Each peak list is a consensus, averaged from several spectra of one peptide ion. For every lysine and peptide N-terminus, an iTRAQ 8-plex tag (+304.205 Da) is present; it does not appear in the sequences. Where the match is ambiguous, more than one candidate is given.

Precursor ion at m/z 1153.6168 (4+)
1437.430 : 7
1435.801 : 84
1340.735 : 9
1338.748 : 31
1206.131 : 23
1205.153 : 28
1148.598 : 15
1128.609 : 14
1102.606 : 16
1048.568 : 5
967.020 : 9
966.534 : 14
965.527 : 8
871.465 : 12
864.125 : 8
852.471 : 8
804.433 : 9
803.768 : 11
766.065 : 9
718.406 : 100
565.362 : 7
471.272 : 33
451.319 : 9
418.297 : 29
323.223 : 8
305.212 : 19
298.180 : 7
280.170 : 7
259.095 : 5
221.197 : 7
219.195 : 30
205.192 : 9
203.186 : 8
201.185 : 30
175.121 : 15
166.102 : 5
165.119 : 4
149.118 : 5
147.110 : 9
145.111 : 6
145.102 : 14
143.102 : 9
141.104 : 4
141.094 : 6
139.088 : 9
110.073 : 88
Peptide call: LFNNKPDEHLDYSNIPTVVFSHPPIGTVGLTEPQAR, probability 0.90
Modifications: only the fixed ones | Elemental formula: C195[13C]14H324N54[15N]2O61 | Share of listed intensity explained: 68% | Bond coverage: 12 of 35 | Protein: Glutathione reductase (gor, P06715) | Location: 325-360 | Species: Escherichia coli
Fragment annotation:
110.073: H immonium
175.121: y1
280.170: internal PTV-H2O
298.180: internal PTV
305.212: tag ion
418.297: b1
471.272: y4
565.362: b2
718.406: y14²⁺
766.065: b14³⁺
803.768: b15³⁺
852.471: b9²⁺
871.465: y8
966.534: b11²⁺
967.020: b11²⁺+i
1128.609: y11
1148.598: b14²⁺
1205.153: b15²⁺
1338.748: y13
1340.735: y25²⁺
1435.801: y14

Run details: In terms of species, the sample is from Escherichia coli. Fragmentation by HCD.